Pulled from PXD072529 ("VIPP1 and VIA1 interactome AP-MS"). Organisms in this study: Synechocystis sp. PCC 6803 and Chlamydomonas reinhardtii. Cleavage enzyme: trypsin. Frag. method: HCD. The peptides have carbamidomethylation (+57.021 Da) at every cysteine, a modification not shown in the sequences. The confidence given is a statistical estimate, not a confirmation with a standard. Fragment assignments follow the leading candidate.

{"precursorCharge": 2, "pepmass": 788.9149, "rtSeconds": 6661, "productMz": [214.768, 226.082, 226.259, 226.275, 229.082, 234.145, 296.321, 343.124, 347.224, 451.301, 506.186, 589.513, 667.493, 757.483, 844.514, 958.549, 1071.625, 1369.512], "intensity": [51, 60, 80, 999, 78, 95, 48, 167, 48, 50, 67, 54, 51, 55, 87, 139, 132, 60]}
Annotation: 234.145 is y2 +SK; 347.224 is y3 +I; 757.483 is y7; 844.514 is y8 +S; 958.549 is y9 +N; 1071.625 is y10 +L; 229.082 is b2 +(+42.01)-GE; 343.124 is b3 +N; 506.186 is b4 +Y
Match: (+42.01)-GENYLNSPISLISK (prob. 99%)
PTMs: acetylation on the N-terminus
Calculated mass: 1575.8144 Da
Backbone bonds with an ion: 8 of 13
Species: Chlamydomonas reinhardtii
Observed mass: 1575.815 Da
Order taken from the database: G1-E2, P8-L11, S13-K14